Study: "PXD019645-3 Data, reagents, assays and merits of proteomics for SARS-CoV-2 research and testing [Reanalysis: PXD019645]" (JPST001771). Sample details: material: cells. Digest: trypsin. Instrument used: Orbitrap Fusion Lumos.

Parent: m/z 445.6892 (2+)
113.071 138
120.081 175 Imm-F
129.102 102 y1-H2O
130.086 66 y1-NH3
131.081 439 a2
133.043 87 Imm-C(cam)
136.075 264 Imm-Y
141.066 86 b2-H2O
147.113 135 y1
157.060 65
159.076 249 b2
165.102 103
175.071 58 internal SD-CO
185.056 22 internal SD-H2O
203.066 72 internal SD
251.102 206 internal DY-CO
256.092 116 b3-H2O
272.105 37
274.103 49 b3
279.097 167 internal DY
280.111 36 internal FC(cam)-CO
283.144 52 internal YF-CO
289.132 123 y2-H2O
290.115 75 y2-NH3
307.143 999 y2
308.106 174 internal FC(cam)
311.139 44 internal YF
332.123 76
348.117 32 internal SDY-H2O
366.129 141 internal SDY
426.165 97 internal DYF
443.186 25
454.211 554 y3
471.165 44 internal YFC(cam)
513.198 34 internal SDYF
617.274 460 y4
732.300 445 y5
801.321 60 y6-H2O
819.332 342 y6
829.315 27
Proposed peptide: ASDYFC(cam)K (99%)
Mods: carbamidomethylation on C6; Calculated monoisotopic mass: 889.3640 Da; Bonds covered: 6 of 6; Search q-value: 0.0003; Neutral mass: 889.364 Da